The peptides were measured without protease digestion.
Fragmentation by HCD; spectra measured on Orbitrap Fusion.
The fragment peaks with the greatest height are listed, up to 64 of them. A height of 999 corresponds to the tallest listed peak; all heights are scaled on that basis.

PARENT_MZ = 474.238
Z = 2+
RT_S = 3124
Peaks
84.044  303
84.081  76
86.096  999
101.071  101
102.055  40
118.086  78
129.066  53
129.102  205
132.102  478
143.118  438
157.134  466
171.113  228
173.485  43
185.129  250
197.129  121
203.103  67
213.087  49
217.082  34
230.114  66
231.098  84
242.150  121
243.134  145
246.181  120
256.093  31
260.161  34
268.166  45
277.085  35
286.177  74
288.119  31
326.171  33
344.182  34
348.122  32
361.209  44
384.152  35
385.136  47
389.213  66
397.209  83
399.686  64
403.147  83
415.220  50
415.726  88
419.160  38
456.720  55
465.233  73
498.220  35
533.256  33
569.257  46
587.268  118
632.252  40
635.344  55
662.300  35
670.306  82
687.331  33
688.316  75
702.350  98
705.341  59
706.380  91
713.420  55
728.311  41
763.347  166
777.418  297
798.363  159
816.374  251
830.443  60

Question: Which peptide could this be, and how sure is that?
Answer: ALTEGDTQL
Certainty: 99%
Not ruled out: none in contention

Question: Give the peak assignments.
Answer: 84.044: imm. E-H2O, 86.096: imm. L/I, 101.071: imm. Q, 102.055: imm. E, 132.102: y1, 157.134: a2, 185.129: b2, 203.103: int. TE-CO, 213.087: int. TE-H2O, 217.082: int. DT, 230.114: int. TQ, 231.098: int. TE, 243.134: y2-NH3, 260.161: y2, 268.166: b3-H2O, 286.177: b3, 288.119: int. TEG, 344.182: y3-NH3, 361.209: y3, 397.209: b4-H2O, 403.147: int. TEGD, 415.220: b4, 465.233: precursor-H2O^2, 533.256: y5, 569.257: b6-H2O, 587.268: b6, 662.300: y6, 670.306: b7-H2O, 688.316: b7, 763.347: y7, 798.363: b8-H2O, 816.374: b8
Probably co-isolated: GLAAM[Oxidation]ELKV, 2+, precursor 474.27. Ions: 118.086: y1, 171.113: b2, 242.150: b3, 246.181: y2, 635.344: y5, 702.350: b7, 706.380: y6, 777.418: y7, 830.443: b8